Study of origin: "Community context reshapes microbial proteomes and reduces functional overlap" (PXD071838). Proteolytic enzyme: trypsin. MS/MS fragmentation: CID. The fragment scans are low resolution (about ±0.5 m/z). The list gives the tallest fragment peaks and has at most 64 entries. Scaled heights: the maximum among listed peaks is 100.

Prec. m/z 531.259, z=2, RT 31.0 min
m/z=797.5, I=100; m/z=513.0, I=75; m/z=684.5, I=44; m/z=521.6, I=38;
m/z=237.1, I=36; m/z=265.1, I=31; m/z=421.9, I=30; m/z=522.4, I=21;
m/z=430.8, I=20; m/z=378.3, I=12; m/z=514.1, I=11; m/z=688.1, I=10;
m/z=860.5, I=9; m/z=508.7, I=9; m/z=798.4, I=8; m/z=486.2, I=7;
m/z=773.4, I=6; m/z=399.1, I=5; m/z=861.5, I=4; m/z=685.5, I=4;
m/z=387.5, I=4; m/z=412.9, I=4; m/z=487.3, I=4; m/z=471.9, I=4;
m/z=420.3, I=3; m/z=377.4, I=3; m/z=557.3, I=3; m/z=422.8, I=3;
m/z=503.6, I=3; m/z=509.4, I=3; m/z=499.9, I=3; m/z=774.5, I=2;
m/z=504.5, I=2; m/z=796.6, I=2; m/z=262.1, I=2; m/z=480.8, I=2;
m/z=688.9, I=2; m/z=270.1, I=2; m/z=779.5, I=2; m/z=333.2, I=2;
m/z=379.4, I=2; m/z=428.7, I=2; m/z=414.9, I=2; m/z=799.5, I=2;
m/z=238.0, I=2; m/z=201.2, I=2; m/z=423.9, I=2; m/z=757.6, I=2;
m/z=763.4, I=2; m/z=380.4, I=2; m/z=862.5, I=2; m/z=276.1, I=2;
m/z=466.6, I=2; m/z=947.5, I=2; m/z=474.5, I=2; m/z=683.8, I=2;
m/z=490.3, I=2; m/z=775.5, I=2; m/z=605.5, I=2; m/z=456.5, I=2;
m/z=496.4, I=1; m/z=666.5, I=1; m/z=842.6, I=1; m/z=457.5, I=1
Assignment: TYIYTN[Deamidated]GTK, probability 98%
Modifications: deamidation on N6; Elemental formula: C48H72N10O17; Calculated mass: 1060.5077 Da; Bond coverage: 4 of 8; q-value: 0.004; Species: Butyrivibrio fibrisolvens; Observed mass: 1060.503 Da
Explained peaks:
237.1	a2
265.1	b2
378.3	b3
379.4	b3 13C
420.3	y4
480.8	y8^2
684.5	y6
685.5	y6 13C
779.5	y7-H2O
797.5	y7
798.4	y7 13C